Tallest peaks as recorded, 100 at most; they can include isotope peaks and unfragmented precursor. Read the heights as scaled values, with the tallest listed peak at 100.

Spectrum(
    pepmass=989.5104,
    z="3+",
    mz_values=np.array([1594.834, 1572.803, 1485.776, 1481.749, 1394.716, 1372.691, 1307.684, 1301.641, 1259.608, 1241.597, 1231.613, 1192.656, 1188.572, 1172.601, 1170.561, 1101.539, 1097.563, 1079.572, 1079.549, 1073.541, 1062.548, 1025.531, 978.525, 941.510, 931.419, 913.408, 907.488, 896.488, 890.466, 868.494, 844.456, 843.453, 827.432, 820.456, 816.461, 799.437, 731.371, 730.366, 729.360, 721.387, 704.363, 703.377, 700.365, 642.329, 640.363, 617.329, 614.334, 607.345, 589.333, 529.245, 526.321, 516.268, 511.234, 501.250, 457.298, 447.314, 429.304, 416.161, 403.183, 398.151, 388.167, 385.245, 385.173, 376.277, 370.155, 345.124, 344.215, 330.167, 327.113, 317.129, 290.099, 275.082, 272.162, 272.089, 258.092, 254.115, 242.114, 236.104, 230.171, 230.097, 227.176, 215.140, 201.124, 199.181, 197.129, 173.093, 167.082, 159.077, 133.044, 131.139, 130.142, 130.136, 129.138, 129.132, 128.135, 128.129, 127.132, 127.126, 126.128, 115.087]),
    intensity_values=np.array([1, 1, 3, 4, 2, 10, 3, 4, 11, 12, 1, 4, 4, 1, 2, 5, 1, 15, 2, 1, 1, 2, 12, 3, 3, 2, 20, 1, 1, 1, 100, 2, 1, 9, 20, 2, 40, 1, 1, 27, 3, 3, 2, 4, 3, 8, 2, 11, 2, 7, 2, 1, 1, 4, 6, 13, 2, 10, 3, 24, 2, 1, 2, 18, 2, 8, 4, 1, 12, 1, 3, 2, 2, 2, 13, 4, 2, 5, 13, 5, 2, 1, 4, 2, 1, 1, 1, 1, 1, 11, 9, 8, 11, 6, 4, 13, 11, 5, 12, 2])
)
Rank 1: [TMT6plex]-NLC[Carbamidomethyl]NIPC[Carbamidomethyl]SALLSSDITASVNC[Carbamidomethyl]AK[TMT6plex]
Certainty: 99%
Close rivals: none
Elemental formula: C118[13C]8H214N32[15N]2O41S3; Calculated mass: 2965.5077 Da; Explained intensity: 88%; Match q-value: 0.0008; From protein: Lysozyme C (LYZ, P00698); Precursor neutral mass: 2965.509 Da; Residues the ladder does not order: none
Marked peaks: 376.277 [y1], 447.314 [y2], 607.345 [y3], 721.387 [y4], 820.456 [y5], 907.488 [y6], 978.525 [y7], 1079.572 [y8], 1192.656 [y9], 1307.684 [y10], 1394.716 [y11], 1481.749 [y12], 1594.834 [y13], 344.215 [b1], 457.298 [b2], 617.329 [b3], 731.371 [b4], 844.456 [b5], 941.510 [b6], 1101.539 [b7], 1188.572 [b8], 1259.608 [b9], 1372.691 [b10], 1485.776 [b11], 1572.803 [b12], 703.377 [y4-H2O], 704.363 [y4-NH3], 890.466 [y6-NH3], 1062.548 [y8-NH3], 827.432 [b5-NH3], 1170.561 [b8-H2O], 1241.597 [b9-H2O], 429.304 [a2], 589.333 [a3], 816.461 [a5], 1073.541 [a7], 1231.613 [a9], 159.077 [internal SA], 173.093 [internal TA], 197.129 [internal IT-H2O], 199.181 [internal LL-CO], 201.124 [internal LS], 215.140 [internal IT], 227.176 [internal LL], 230.097 [internal PC[Carbamidomethyl]-CO], 258.092 [internal PC[Carbamidomethyl]], 272.089 [internal SSD-H2O], 272.162 [internal SAL], 275.082 [internal C[Carbamidomethyl]N], 290.099 [internal SSD], 327.113 [internal PC[Carbamidomethyl]S-H2O], 330.167 [internal DIT], 345.124 [internal PC[Carbamidomethyl]S], 385.245 [internal SALL], 388.167 [internal LC[Carbamidomethyl]N], 403.183 [internal LSSD], 416.161 [internal PC[Carbamidomethyl]SA], 501.250 [internal LC[Carbamidomethyl]NI], 529.245 [internal PC[Carbamidomethyl]SAL], 642.329 [internal PC[Carbamidomethyl]SALL], 133.044 [immonium C(cam)], 230.171 [intact tag], 126.128 [reporter], 127.126 [reporter], 127.132 [reporter], 128.129 [reporter], 128.135 [reporter], 129.132 [reporter], 129.138 [reporter], 130.136 [reporter], 130.142 [reporter], 131.139 [reporter]

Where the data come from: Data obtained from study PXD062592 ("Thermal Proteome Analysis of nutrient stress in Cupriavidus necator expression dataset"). Organism(s): Cupriavidus necator H16. Proteins were digested with trypsin. Source instrument: Q Exactive. Fragments with a clear isotope pattern were recalculated as singly charged ions.